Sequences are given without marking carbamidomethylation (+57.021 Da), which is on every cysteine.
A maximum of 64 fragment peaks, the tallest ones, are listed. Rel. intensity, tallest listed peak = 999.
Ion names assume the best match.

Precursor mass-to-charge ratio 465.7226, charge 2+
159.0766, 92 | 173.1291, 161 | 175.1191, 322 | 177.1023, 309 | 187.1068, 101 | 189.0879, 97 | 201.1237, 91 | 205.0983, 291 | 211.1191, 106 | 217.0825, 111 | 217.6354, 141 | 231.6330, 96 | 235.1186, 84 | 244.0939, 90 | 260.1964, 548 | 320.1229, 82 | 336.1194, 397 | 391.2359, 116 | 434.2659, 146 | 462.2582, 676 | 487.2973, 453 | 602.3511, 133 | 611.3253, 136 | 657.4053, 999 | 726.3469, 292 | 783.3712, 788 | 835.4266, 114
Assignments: {"260.1964": "y2", "391.2359": "y3", "611.3253": "y5", "726.3469": "y6", "783.3712": "y7", "205.0983": "b2", "320.1229": "b3", "177.1023": "a2", "336.1194": "int. DGY"}
Assignment: FGDGYMIK - 99%
Molecular formula: C43H63N9O12S; Calculated monoisotopic mass: 929.4317 Da; Backbone bonds with an ion: 5 of 7; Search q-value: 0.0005; Measured neutral mass: 929.431 Da; Order taken from the database: G4-Y5, I7-K8

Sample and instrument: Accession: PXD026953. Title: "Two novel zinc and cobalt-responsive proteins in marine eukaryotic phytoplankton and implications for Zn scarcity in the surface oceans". Conditions of this sample: organism: Thalassiosira pseudonana; strain: CCMP1335; material: whole cells; treatment: cobalt added (no zinc); time: log phase; medium: EDTA-buffered trace metal seawater medium. Cleaved with trypsin. Spectra from Q Exactive.